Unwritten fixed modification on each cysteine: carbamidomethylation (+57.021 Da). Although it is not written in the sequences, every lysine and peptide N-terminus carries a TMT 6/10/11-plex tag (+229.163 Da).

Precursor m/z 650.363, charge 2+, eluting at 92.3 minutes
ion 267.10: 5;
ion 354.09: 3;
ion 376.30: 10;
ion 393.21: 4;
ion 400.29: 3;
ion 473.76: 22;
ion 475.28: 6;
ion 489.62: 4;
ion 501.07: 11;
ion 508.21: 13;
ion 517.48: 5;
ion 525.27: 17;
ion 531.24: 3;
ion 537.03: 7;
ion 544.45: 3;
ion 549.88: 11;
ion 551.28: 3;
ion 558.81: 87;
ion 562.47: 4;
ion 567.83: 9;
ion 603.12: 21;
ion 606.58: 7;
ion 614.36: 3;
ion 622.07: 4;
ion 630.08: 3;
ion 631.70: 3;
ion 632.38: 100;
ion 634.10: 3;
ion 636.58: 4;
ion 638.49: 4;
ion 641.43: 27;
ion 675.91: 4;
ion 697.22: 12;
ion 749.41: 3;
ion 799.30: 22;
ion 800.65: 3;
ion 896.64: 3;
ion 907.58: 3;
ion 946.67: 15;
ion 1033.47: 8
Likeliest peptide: YPLPVFSTF
Posterior probability: 99%
Next best: none
Mods: only the fixed ones; Molecular formula: C63[13C]4H95N10[15N]O15; Calculated mass: 1298.7114 Da; Intensity explained: 27%; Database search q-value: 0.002; Neutral mass: 1298.711 Da; Order not shown by the fragments: P2-L3, P4-V5, T8-F9
Assigned peaks: 267.10 (y2), 354.09 (y3), 501.07 (y4), 697.22 (y6), 393.21 (b1), 603.12 (b3), 799.30 (b5), 946.67 (b6), 1033.47 (b7), 641.43 (p-H2O^2)

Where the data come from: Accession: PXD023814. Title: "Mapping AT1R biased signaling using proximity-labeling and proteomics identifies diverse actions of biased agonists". Sample organism: Homo sapiens. Digestion enzyme: trypsin. The spectra were recorded with CID fragmentation. Fragments were measured at unit resolution, so match them within 0.5 m/z.